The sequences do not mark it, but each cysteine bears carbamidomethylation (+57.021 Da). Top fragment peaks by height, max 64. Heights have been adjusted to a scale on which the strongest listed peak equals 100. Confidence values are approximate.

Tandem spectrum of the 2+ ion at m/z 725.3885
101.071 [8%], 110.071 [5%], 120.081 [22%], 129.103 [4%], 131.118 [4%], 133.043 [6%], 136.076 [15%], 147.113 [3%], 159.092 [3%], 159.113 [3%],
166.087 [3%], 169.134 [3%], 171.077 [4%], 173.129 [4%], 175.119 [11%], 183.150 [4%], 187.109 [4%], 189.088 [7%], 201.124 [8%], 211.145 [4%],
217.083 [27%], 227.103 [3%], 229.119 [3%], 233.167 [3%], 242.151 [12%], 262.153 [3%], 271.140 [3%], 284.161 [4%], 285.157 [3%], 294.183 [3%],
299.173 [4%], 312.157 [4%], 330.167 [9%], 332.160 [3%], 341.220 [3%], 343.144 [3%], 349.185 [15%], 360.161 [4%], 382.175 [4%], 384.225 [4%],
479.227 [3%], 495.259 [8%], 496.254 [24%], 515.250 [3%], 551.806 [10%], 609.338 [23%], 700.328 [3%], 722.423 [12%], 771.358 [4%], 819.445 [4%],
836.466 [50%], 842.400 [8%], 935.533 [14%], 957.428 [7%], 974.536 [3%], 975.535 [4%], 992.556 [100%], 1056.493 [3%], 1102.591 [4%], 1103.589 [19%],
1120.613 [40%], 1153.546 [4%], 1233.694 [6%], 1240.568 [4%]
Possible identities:
1. TDIQGVNLLFSSR (0.99)
Modified residues: none | Formula: C63H104N18O21 | Error: +0.1 ppm | Bond coverage: 11 of 12 | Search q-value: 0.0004 | Neutral mass: 1448.762 Da | Order taken from the database: T1-D2
Annotated peaks: 101.071 is Q immonium; 120.081 is F immonium; 175.119 is y1+; 189.088 is a2+; 201.124 is int DI-CO; 217.083 is b2+; 229.119 is int DI; 242.151 is int IQ; 262.153 is y2+; 271.140 is int GVN; 285.157 is int QGV; 299.173 is int IQG; 312.157 is b3-H2O+; 330.167 is b3+; 332.160 is y3-NH3+; 341.220 is int NLL; 349.185 is y3+; 384.225 is int GVNL; 479.227 is y4-NH3+; 496.254 is y4+; 515.250 is b5+; 551.806 is y10-H2O++; 609.338 is y5+; 722.423 is y6+; 819.445 is y7-NH3+; 836.466 is y7+; 935.533 is y8+; 975.535 is y9-NH3+; 992.556 is y9+; 1103.589 is y10-NH3+; 1120.613 is y10+; 1233.694 is y11+

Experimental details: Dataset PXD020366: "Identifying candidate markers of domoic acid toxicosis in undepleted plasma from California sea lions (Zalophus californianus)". Taxonomy: Zalophus californianus. Experimental condition: material: plasma, undepleted. Enzyme: trypsin. The instrument was Orbitrap Fusion Lumos.